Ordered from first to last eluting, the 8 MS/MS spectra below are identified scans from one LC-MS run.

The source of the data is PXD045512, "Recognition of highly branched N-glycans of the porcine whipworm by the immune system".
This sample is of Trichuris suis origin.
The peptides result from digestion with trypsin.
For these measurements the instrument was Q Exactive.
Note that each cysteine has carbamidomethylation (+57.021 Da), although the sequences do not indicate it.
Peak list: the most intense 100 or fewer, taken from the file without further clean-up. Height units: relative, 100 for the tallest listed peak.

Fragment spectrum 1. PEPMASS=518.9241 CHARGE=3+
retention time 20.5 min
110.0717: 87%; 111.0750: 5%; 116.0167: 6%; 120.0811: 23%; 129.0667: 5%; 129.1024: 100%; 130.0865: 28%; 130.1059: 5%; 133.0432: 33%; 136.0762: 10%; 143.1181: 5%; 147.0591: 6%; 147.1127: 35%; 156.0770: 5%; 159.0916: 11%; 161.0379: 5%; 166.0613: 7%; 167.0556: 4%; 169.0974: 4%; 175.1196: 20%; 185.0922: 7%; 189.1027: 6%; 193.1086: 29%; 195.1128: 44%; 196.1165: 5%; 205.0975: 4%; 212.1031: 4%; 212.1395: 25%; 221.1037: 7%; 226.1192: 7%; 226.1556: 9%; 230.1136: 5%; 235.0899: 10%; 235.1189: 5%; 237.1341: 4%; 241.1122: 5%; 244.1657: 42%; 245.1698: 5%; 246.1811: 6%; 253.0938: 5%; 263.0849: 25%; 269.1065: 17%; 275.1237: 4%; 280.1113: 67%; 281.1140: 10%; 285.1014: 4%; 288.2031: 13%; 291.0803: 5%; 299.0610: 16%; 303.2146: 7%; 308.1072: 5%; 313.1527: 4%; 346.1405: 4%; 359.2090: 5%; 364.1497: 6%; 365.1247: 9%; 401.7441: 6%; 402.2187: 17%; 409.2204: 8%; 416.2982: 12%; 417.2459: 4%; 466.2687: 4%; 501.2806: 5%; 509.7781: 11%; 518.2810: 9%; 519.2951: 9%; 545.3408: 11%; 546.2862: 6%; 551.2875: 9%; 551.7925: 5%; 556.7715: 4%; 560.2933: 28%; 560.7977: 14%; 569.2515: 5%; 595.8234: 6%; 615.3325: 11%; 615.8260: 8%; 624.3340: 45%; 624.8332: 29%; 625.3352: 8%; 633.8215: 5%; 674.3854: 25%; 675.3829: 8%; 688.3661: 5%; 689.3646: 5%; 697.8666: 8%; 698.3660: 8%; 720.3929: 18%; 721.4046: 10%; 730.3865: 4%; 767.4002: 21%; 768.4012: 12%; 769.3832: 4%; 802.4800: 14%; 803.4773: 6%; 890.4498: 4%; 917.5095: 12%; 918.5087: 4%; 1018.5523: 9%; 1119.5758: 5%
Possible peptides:
#1 CFGATTDKEEIRK: near certain
PTMs: only the fixed ones
Monoisotopic mass: 1553.7508 Da
Cleavages seen: 11 of 12
Order taken from the database: A4-T5
Fragment annotation:
- y(1)-H2O, 129.1024
- a(2), 280.1113
- y(11)(2+), 624.3340
- y(1), 147.1127
- a(1), 133.0432
- y(11)(2+) M+1, 624.8332
- y(1)-NH3, 130.0865
- y(5), 674.3854
- immonium F, 120.0811
- y(6), 802.4800
- y(3), 416.2982
- y(7), 917.5095
- y(11)-H2O(2+), 615.3325
- y(8)(2+), 509.7781
- y(4), 545.3408
- a(2) M+1, 281.1140
- y(8), 1018.5523
- b(3), 365.1247
- y(12)(2+), 697.8666
- y(11)-NH3(2+), 615.8260
- y(11)(2+) M+2, 625.3352
- y(5) M+1, 675.3829
- y(12)(2+) M+1, 698.3660
- y(2), 303.2146
- y(10)(2+), 595.8234
- y(6)(2+), 401.7441
- y(6) M+1, 803.4773
- int GAT, 230.1136
- y(1)-H2O M+1, 130.1059
- b(2), 308.1072
- y(7) M+1, 918.5087
- int GAT-H2O, 212.1031

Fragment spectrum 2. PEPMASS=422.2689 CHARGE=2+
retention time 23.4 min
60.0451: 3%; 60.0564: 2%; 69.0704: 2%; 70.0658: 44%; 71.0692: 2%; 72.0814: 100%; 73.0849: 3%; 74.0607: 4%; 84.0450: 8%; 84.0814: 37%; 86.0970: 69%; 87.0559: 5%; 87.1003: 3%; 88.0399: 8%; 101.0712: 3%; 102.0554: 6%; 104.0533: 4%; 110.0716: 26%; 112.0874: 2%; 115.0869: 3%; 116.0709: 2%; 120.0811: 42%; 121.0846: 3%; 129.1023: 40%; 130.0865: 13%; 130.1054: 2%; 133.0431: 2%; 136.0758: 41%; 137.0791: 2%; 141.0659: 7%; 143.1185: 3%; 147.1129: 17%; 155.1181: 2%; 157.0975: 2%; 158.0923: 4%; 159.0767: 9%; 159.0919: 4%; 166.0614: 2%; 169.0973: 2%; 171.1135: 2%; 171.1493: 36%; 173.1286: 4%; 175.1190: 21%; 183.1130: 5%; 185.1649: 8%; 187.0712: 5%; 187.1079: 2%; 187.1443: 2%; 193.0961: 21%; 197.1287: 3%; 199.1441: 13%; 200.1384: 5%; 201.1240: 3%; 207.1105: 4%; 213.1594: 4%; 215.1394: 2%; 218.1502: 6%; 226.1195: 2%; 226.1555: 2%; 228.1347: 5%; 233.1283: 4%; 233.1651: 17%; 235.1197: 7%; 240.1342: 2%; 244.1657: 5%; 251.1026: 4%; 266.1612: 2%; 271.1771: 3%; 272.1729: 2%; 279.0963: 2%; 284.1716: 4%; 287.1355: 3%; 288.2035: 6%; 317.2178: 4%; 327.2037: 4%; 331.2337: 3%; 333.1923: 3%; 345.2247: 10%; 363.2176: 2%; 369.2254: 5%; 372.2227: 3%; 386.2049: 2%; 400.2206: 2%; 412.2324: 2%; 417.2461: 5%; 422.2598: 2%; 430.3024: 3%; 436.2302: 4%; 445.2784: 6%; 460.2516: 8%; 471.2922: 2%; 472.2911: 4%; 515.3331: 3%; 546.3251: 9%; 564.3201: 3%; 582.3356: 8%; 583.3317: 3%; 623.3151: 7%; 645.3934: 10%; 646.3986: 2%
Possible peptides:
#1 VVVTGAGIK: near certain
PTMs: none
Monoisotopic mass: 842.5226 Da
Cleavages seen: 5 of 8
Order taken from the database: G5-A6, G7-I8
Fragment annotation:
- immonium V, 72.0814
- immonium L/I, 86.0970
- y(1)-H2O, 129.1023
- immonium K-NH3, 84.0814
- a(2), 171.1493
- y(1), 147.1129
- b(2), 199.1441
- y(1)-NH3, 130.0865
- y(7), 645.3934
- y(6), 546.3251
- y(5), 445.2784
- y(3), 317.2178
- immonium T, 74.0607
- immonium L/I M+1, 87.1003
- immonium V M+1, 73.0849
- int TGAG, 287.1355
- y(1)-H2O M+1, 130.1054
- y(7) M+1, 646.3986

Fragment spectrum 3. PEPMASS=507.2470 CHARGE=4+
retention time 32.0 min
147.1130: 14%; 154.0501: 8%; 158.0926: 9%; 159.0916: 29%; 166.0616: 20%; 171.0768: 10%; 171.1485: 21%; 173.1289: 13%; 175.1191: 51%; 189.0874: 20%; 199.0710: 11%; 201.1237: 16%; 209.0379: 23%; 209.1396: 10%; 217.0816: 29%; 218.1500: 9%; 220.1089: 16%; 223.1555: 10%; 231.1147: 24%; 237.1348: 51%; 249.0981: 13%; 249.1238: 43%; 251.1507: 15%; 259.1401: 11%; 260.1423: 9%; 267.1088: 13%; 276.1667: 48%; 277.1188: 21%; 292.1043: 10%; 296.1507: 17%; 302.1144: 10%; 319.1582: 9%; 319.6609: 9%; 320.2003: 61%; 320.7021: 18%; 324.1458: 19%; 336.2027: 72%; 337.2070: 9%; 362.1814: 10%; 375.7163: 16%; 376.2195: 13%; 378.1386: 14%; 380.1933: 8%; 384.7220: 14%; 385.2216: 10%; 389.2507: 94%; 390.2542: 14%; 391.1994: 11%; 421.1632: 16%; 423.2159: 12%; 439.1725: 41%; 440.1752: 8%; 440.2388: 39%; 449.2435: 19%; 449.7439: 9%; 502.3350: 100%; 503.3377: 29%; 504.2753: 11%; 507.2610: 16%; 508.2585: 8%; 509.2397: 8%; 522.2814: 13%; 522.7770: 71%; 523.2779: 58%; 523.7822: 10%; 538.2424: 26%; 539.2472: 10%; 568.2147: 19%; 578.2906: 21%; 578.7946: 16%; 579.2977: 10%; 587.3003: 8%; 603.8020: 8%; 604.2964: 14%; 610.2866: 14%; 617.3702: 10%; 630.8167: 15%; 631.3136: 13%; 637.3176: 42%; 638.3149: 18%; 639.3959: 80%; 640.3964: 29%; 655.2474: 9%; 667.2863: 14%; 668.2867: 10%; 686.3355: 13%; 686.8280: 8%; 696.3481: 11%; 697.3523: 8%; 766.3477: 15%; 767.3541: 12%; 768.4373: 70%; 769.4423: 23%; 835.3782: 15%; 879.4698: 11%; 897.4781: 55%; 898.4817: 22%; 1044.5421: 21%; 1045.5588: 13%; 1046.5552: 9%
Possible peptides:
#1 VVHWDESEFEEHLITR: very likely
#2 VHVWDESEFEEHLITR: long shot
These differ by one swap of neighbours.
PTMs: none
Monoisotopic mass: 2024.9592 Da
Cleavages seen: 13 of 15
Order taken from the database: V1-H3
Fragment annotation (best match):
- y(4), 502.3350
- y(3), 389.2507
- y(5), 639.3959
- b(3), 336.2027
- y(8)(2+), 522.7770
- y(6), 768.4373
- y(5)(2+), 320.2003
- y(8)(2+) M+1, 523.2779
- y(7), 897.4781
- y(1), 175.1191
- int VH, 237.1348
- y(2), 276.1667
- int EF-CO, 249.1238
- int HWD, 439.1725
- y(7)-H2O(2+), 440.2388
- int ES, 217.0816
- y(4) M+1, 503.3377
- immonium W, 159.0916
- y(5) M+1, 640.3964
- int VHWD, 538.2424
- y(6) M+1, 769.4423
- y(7) M+1, 898.4817
- a(2), 171.1485
- y(9)-H2O(2+), 578.2906
- y(8), 1044.5421
- int EF, 277.1188
- int ES-CO, 189.0874
- y(7)(2+), 449.2435
- int HWDE, 568.2147
- int HW, 324.1458
- y(5)(2+) M+1, 320.7021
- int HW-CO, 296.1507
- y(9)-H2O(2+) M+1, 578.7946
- y(6)-H2O(2+), 375.7163
- int HL, 251.1507
- b(7)-H2O, 835.3782
- b(6), 766.3477
- y(10)(2+), 630.8167
- y(6)(2+), 384.7220
- y(3) M+1, 390.2542
- y(6)-H2O(2+) M+1, 376.2195
- int EH-H2O, 249.0981
- y(11)-H2O(2+), 686.3355
- y(10)(2+) M+1, 631.3136
- b(4), 522.2814
- int EH, 267.1088
- int VHW, 423.2159
- b(6) M+1, 767.3541
- b(4)-H2O, 504.2753
- y(2)-NH3, 259.1401
- int ES-H2O, 199.0710
- y(7)-H2O, 879.4698
- y(8)(2+) M+2, 523.7822
- int EHL-H2O, 362.1814
- y(6)(2+) M+1, 385.2216
- y(9)-H2O(2+) M+2, 579.2977
- int HL-CO, 223.1555
- int VH-CO, 209.1396
- int WD, 302.1144
- int VHWD M+1, 539.2472
- y(1)-NH3, 158.0926
- b(5)(2+), 319.1582
- b(3) M+1, 337.2070
- y(7)(2+) M+1, 449.7439
- int EHL, 380.1933
- int HWD M+1, 440.1752
- y(11)-NH3(2+), 686.8280
- y(9)(2+), 587.3003

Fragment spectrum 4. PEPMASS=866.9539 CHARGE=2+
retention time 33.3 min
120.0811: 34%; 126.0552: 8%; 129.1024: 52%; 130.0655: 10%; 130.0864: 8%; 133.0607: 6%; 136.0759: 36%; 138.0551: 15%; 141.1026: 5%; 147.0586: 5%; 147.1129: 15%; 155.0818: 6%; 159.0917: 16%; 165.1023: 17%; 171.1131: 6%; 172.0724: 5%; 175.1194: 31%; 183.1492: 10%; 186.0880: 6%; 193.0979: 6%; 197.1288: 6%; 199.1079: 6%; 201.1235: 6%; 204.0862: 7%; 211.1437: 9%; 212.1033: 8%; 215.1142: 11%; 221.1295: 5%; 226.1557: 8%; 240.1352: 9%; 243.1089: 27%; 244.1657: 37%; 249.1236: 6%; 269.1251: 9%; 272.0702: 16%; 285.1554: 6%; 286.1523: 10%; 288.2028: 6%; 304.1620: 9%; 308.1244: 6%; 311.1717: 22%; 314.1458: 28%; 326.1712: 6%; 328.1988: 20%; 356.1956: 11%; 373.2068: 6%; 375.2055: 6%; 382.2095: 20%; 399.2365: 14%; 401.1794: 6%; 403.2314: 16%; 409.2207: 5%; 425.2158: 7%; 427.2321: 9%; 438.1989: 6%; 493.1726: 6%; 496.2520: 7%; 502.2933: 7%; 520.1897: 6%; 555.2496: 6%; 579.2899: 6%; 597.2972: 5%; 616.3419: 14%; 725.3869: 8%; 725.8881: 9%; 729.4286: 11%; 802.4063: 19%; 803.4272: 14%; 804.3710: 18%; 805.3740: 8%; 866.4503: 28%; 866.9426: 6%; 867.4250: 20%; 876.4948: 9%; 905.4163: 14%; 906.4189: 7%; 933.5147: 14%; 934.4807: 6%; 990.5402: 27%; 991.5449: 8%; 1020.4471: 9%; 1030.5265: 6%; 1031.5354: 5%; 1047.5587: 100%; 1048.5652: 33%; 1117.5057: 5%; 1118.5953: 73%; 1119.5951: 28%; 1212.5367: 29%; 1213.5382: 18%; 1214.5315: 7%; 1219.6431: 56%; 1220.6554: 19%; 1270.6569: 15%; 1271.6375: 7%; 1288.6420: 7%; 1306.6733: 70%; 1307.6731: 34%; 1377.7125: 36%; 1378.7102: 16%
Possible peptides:
#1 LGGGAASTAGGGFLNVVER: near certain
PTMs: none
Monoisotopic mass: 1731.8904 Da
Cleavages seen: 16 of 18
Order taken from the database: L1-G2
Fragment annotation:
- y(10), 1047.5587
- y(11), 1118.5953
- y(13), 1306.6733
- y(12), 1219.6431
- y(14), 1377.7125
- y(13) M+1, 1307.6731
- immonium F, 120.0811
- y(10) M+1, 1048.5652
- y(1), 175.1194
- y(11) M+1, 1119.5951
- int GGGA, 243.1089
- y(9), 990.5402
- a(5), 328.1988
- y(12) M+1, 1220.6554
- y(14) M+1, 1378.7102
- y(3), 403.2314
- y(5), 616.3419
- y(8), 933.5147
- a(6), 399.2365
- y(6), 729.4286
- b(5), 356.1956
- y(2)-H2O, 286.1523
- y(7), 876.4948
- y(2), 304.1620
- b(6), 427.2321
- y(9) M+1, 991.5449
- b(7)-H2O, 496.2520
- y(4), 502.2933
- b(2), 171.1131
- int FLN, 375.2055
- int GGA, 186.0880
- b(4), 285.1554
- y(10)-NH3, 1030.5265
- int GGG, 172.0724
- b(8)-H2O, 597.2972
- b(6)-H2O, 409.2207
- y(10)-NH3 M+1, 1031.5354

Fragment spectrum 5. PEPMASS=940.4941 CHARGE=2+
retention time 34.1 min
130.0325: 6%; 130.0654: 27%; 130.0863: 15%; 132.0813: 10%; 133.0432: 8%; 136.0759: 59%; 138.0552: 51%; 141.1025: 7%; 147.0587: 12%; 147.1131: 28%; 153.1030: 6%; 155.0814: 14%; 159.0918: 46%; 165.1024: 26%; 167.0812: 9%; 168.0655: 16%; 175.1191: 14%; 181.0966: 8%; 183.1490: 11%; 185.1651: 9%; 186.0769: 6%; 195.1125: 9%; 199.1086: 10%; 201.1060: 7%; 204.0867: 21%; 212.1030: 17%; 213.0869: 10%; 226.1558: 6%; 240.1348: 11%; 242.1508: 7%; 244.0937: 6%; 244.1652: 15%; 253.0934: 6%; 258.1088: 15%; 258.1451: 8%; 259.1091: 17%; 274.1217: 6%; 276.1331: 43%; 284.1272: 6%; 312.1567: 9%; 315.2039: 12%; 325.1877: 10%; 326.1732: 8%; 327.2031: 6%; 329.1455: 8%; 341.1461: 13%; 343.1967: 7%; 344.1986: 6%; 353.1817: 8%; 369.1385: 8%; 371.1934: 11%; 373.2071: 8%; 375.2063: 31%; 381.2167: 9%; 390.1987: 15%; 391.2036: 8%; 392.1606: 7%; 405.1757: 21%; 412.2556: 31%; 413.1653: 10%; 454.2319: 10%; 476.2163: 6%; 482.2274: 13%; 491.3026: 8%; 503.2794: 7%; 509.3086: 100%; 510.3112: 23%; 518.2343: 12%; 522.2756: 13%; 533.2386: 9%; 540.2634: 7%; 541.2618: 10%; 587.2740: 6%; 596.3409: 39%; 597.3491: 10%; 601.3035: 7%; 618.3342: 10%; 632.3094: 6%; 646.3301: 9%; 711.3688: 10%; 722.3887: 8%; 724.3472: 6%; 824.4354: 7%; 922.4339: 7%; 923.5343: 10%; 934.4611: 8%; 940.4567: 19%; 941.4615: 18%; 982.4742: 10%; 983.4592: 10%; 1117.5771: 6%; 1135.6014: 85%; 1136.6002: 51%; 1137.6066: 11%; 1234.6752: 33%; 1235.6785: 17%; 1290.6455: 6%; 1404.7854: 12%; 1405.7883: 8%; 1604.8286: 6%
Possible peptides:
#1 FQEAGIVPDVIDSPPPAK: near certain
PTMs: none
Monoisotopic mass: 1878.9727 Da
Cleavages seen: 14 of 17
Order taken from the database: F1-Q2, P8-D9, P16-A17
Fragment annotation:
- y(5), 509.3086
- y(11), 1135.6014
- y(11) M+1, 1136.6002
- b(2), 276.1331
- y(6), 596.3409
- y(12), 1234.6752
- y(4), 412.2556
- y(1), 147.1131
- y(5) M+1, 510.3112
- b(3), 405.1757
- y(12) M+1, 1235.6785
- b(2)-NH3, 259.1091
- int EAG, 258.1088
- y(1)-NH3, 130.0863
- y(14), 1404.7854
- y(3), 315.2039
- int EAGI, 371.1934
- y(11) M+2, 1137.6066
- y(6) M+1, 597.3491
- y(9), 923.5343
- y(7), 711.3688
- b(6), 646.3301
- int VPD, 312.1567
- b(5), 533.2386
- int QEA, 329.1455
- y(14) M+1, 1405.7883
- int AGI, 242.1508
- y(8), 824.4354
- int PDVID, 540.2634
- y(11)-H2O, 1117.5771
- y(16), 1604.8286
- b(4), 476.2163

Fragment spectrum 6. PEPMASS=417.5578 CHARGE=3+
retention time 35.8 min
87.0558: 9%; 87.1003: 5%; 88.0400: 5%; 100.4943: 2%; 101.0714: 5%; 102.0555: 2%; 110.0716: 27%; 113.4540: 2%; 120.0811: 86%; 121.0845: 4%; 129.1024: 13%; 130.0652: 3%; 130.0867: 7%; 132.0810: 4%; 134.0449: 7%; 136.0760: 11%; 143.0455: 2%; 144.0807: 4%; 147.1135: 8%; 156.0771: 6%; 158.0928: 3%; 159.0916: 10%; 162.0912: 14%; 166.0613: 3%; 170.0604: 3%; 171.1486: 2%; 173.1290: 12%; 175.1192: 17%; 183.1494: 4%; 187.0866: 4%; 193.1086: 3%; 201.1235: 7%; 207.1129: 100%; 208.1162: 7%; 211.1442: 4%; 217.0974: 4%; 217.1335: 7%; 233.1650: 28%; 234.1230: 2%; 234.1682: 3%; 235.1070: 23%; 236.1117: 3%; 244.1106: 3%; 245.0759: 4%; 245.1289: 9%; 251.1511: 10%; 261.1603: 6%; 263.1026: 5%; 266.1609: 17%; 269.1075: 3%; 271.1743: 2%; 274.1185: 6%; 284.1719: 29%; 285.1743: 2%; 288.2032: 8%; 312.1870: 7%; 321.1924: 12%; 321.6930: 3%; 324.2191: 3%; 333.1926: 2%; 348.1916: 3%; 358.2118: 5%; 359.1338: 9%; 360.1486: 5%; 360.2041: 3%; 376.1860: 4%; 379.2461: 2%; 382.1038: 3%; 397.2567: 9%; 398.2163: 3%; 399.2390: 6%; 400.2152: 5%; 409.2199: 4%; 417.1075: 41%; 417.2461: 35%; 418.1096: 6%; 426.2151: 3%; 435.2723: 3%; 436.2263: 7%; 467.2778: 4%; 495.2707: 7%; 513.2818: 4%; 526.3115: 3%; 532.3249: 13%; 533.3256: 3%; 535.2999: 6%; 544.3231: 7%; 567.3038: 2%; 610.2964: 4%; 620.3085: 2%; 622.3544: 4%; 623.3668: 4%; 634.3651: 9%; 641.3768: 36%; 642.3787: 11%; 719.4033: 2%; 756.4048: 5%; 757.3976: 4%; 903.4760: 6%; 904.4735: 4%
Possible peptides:
#1 SFIFDPFIHK: near certain
PTMs: none
Monoisotopic mass: 1249.6495 Da
Cleavages seen: 8 of 9
Order taken from the database: S1-F2
Fragment annotation:
- a(2), 207.1129
- immonium F, 120.0811
- y(5), 641.3768
- y(2), 284.1719
- int FI-CO, 233.1650
- immonium H, 110.0716
- b(2), 235.1070
- y(2)-H2O, 266.1609
- y(1)-H2O, 129.1024
- y(5)(2+), 321.1924
- y(5) M+1, 642.3787
- int IH, 251.1511
- int PF, 245.1289
- y(3), 397.2567
- y(1), 147.1135
- y(1)-NH3, 130.0867
- a(2) M+1, 208.1162
- int PFIH, 495.2707
- y(4), 544.3231
- int PF-CO, 217.1335
- int FI, 261.1603
- y(7), 903.4760
- y(6), 756.4048
- immonium D, 88.0400
- int FD, 263.1026
- int PFI, 358.2118
- immonium F M+1, 121.0845
- b(2)-H2O, 217.0974
- int IFD, 376.1860
- y(7) M+1, 904.4735
- b(3), 348.1916
- int FIH, 398.2163
- int FI-CO M+1, 234.1682
- y(5)(2+) M+1, 321.6930
- y(4)-H2O, 526.3115
- b(2) M+1, 236.1117
- y(2) M+1, 285.1743
- y(3)-H2O, 379.2461

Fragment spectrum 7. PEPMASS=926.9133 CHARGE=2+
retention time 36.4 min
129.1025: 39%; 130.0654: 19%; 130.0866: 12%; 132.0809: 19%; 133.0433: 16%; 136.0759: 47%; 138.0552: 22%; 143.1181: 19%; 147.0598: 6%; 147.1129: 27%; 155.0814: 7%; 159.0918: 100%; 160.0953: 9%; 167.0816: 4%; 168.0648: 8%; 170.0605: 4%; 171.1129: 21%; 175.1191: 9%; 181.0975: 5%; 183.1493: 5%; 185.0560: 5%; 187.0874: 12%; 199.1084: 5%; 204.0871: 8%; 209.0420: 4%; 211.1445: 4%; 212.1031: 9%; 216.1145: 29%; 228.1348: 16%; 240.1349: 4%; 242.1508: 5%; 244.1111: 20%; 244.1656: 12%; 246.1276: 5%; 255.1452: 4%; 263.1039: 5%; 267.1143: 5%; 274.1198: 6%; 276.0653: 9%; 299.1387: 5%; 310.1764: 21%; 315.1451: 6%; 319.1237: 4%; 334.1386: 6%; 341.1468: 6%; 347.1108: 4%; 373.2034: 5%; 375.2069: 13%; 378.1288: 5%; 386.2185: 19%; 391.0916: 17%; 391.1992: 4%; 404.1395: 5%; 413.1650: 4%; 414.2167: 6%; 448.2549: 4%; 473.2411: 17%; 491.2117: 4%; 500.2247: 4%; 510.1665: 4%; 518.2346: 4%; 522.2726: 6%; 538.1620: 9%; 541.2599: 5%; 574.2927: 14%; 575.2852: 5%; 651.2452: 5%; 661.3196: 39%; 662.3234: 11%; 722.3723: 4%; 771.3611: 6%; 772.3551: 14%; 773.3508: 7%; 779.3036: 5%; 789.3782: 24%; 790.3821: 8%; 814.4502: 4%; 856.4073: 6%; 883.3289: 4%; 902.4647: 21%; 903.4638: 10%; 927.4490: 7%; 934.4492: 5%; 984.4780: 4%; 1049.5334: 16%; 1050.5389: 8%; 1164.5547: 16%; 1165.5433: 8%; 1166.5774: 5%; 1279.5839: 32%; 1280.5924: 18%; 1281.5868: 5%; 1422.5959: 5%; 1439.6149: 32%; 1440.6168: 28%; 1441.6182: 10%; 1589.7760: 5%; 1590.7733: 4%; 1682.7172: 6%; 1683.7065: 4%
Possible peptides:
#1 VAGWCDDFLQSTYYK: near certain
PTMs: only the fixed ones
Monoisotopic mass: 1851.8138 Da
Cleavages seen: 13 of 14
Order taken from the database: V1-A2
Fragment annotation:
- immonium W, 159.0918
- immonium Y, 136.0759
- y(1)-H2O, 129.1025
- y(5), 661.3196
- y(11), 1439.6149
- y(10), 1279.5839
- y(11) M+1, 1440.6168
- y(1), 147.1129
- y(6), 789.3782
- b(2), 171.1129
- y(7), 902.4647
- y(2), 310.1764
- a(4), 386.2185
- a(2), 143.1181
- y(10) M+1, 1280.5924
- y(3), 473.2411
- int CDD, 391.0916
- b(3), 228.1348
- y(8), 1049.5334
- immonium C(cam), 133.0433
- y(9), 1164.5547
- y(4), 574.2927
- y(6)-NH3, 772.3551
- y(1)-NH3, 130.0866
- y(5) M+1, 662.3234
- y(11) M+2, 1441.6182
- y(7) M+1, 903.4638
- immonium W M+1, 160.0953
- int CD, 276.0653
- int CDDF, 538.1620
- y(6) M+1, 790.3821
- y(8) M+1, 1050.5389
- b(4), 414.2167
- int AGW, 315.1451
- y(6)-H2O, 771.3611
- y(13), 1682.7172
- int LQ, 242.1508
- int DF, 263.1039
- int DDF, 378.1288
- y(10) M+2, 1281.5868
- y(11)-NH3, 1422.5959
- int GWC, 404.1395
- y(13) M+1, 1683.7065
- int DDFL, 491.2117

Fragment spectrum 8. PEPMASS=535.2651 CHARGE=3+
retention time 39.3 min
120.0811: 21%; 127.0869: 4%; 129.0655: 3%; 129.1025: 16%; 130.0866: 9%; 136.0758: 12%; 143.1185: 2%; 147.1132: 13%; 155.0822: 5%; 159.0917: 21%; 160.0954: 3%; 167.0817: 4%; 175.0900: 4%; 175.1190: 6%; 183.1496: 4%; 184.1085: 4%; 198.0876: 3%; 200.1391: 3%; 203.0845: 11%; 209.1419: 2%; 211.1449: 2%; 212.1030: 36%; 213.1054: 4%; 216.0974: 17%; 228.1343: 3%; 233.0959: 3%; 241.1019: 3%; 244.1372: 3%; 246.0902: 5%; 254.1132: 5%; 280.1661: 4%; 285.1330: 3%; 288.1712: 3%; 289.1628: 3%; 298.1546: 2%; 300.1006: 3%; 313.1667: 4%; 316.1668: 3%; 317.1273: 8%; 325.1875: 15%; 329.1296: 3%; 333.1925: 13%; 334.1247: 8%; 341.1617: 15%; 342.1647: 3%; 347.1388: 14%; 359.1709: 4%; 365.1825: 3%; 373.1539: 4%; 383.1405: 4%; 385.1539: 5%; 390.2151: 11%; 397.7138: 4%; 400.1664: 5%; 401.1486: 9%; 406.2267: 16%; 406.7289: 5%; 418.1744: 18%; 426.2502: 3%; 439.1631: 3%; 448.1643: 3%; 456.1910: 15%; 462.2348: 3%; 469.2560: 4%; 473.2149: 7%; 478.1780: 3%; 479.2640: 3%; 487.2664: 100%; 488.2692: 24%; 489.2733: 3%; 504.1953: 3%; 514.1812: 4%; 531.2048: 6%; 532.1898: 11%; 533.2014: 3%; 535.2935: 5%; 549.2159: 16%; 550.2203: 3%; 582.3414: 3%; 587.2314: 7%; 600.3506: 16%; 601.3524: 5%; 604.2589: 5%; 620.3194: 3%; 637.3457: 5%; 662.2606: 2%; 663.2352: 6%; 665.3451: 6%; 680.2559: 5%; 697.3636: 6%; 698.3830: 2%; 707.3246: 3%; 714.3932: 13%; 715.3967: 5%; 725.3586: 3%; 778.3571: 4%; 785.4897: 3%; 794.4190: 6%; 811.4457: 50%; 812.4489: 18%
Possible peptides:
#1 TNMAMMLPNLPGWK: near certain
PTMs: none
Monoisotopic mass: 1602.7721 Da
Cleavages seen: 12 of 13
Order taken from the database: T1-N2
Fragment annotation:
- y(4), 487.2664
- y(7), 811.4457
- int PN, 212.1030
- y(4) M+1, 488.2692
- immonium W, 159.0917
- y(7) M+1, 812.4489
- b(4), 418.1744
- b(2), 216.0974
- b(5), 549.2159
- y(5), 600.3506
- y(1)-H2O, 129.1025
- y(7)(2+), 406.2267
- int PGW, 341.1617
- int LPN, 325.1875
- b(3), 347.1388
- y(6), 714.3932
- y(1), 147.1132
- y(2), 333.1925
- b(5)-NH3, 532.1898
- int MA, 203.0845
- y(3), 390.2151
- b(4)-NH3, 401.1486
- y(1)-NH3, 130.0866
- int NMA, 317.1273
- int MAM, 334.1247
- y(6)-NH3, 697.3636
- int PNLPGW, 665.3451
- b(6)-NH3, 663.2352
- b(5)-H2O, 531.2048
- y(7)-NH3, 794.4190
- int PG, 155.0822
- b(4)-H2O, 400.1664
- int NM, 246.0902
- y(7)(2+) M+1, 406.7289
- b(6), 680.2559
- y(6) M+1, 715.3967
- y(5) M+1, 601.3524
- int LP-CO, 183.1496
- int PG-CO, 127.0869
- y(4)-H2O, 469.2560
- int MA-CO, 175.0900
- int PN-CO, 184.1085
- y(7)-NH3(2+), 397.7138
- int PN M+1, 213.1054
- y(4)(2+), 244.1372
- b(5) M+1, 550.2203
- b(2)-H2O, 198.0876
- b(3)-H2O, 329.1296
- int PNLPG, 479.2640
- immonium W M+1, 160.0954
- int NL, 228.1343
- y(4) M+2, 489.2733
- int PGW M+1, 342.1647
- y(2)-NH3, 316.1668
- int NL-CO, 200.1391
- int LP, 211.1449